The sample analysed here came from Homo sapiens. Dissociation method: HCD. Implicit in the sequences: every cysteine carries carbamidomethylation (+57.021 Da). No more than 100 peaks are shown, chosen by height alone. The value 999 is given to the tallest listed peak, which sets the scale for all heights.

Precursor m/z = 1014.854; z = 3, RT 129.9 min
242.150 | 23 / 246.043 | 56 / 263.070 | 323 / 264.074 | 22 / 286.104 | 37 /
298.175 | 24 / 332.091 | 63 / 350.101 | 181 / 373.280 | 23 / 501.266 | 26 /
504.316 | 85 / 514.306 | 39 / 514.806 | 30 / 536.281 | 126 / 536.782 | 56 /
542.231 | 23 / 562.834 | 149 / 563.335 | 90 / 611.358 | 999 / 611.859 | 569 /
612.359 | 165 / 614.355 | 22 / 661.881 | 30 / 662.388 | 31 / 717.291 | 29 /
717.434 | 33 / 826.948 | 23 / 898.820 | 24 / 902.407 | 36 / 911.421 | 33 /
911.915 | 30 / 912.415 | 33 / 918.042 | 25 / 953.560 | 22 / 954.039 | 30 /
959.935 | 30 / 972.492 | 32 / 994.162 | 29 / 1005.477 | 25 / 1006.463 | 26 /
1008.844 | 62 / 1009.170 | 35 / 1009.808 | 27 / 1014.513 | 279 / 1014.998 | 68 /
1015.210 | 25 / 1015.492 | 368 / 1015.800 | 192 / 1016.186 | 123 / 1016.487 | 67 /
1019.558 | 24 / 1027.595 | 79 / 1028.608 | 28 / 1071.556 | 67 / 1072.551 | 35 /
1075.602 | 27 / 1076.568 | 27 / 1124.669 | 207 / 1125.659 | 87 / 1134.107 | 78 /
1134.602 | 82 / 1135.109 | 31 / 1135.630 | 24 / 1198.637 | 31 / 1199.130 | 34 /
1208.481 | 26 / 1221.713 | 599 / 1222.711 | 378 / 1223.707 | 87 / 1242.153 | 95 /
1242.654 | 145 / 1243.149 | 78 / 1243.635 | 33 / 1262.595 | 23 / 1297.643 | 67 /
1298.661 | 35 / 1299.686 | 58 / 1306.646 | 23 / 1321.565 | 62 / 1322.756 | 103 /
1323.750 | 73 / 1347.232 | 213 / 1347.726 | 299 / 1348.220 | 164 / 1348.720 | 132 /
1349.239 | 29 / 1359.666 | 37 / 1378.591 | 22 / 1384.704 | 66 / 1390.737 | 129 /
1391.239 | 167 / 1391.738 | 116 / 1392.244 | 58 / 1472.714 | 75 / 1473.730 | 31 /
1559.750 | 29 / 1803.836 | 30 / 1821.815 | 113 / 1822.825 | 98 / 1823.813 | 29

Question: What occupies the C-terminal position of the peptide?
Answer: K, lysine.

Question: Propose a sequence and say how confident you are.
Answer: DM[Oxidation]SPLSETEMALGKDVTPPPETEVVLIK 99%

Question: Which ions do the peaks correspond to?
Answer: y3 at 373.280, y9 at 1027.595, y9++ at 514.306, y10 at 1124.669, y10++ at 562.834, y11 at 1221.713, y11++ at 611.358, y12 at 1322.756, y12++ at 661.881, y17++ at 918.042, y18++ at 953.560, y21++ at 1134.107, y22++ at 1198.637, y23++ at 1242.153, y25++ at 1347.232, y26++ at 1390.737, b2 at 263.070, b3 at 350.101, b11 at 1208.481, b12 at 1321.565, b13 at 1378.591, b17 at 1821.815, b17++ at 911.421, b18++ at 959.935, b3-CH4SO at 286.104, b3-H2O at 332.091, b5-H2O at 542.231, b17-H2O at 1803.836, b17-H2O++ at 902.407, precursor-H2O+++ at 1008.844, internal ALG at 242.150, internal SPL at 298.175, b2 isotope at 264.074, y9++ isotope at 514.806, y10++ isotope at 563.335, y11++ isotope at 611.859, y11++ 2nd isotope at 612.359, y12++ isotope at 662.388, b17++ isotope at 911.915, b17++ 2nd isotope at 912.415, precursor-H2O+++ isotope at 1009.170, y21++ isotope at 1134.602, y21++ 2nd isotope at 1135.109, y22++ isotope at 1199.130, y11 isotope at 1222.711, y11 2nd isotope at 1223.707, y23++ isotope at 1242.654, y23++ 2nd isotope at 1243.149, y12 isotope at 1323.750, y25++ isotope at 1347.726, y25++ 2nd isotope at 1348.220, y25++ 3rd isotope at 1348.720, y26++ isotope at 1391.239, y26++ 2nd isotope at 1391.738, y26++ 3rd isotope at 1392.244, b17 isotope at 1822.825, b17 2nd isotope at 1823.813